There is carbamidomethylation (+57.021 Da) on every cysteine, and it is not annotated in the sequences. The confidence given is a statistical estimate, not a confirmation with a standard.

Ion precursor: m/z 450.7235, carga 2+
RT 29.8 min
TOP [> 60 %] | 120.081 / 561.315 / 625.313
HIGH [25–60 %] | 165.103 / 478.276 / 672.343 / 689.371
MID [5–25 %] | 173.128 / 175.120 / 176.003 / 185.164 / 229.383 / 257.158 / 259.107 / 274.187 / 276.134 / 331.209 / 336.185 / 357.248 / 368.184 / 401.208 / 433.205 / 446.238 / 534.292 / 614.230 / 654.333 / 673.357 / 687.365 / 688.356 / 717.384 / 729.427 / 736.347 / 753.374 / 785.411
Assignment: FQM(+15.99)GFVR
Confidence: confident
Next best: none in contention
Elemental formula: C41H61N11O10S
Share of listed intensity explained: 60%
Bond coverage: 5 of 6
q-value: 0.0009
Protein: Rho guanine nucleotide exchange factor 9 (Arhgef9, Q9QX73)
Location: 165-171
Organism: Rattus norvegicus
Observed mass: 899.432 Da
Residues the ladder does not order: G4-F5
Identified fragments:
120.08: immonium F
175.12: y1
257.16: y2-NH3
259.11: b2-NH3
274.19: y2
276.13: b2
478.28: y4
561.32: y5-CH4SO
625.31: y5
689.37: y6-CH4SO
736.35: y6-NH3
753.37: y6

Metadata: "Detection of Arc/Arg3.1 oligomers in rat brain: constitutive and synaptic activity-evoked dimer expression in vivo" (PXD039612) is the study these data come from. This one is from Rattus norvegicus. The study asks whether Arc/Arg3.1 forms oligomers in mammalian brain, using in situ crosslinking, Arc immunoprecipitation and SDS-PAGE. Gel bands matching Arc monomer, dimer or oligomer sizes were excised and analysed by LC-MS/MS to confirm Arc in them. Dentate gyrus tissue after LTP induction in rats was compared with contralateral control tissue by immunoblotting. Protein digestion was performed with trypsin. Run on Orbitrap Exploris 480, fragmented with HCD.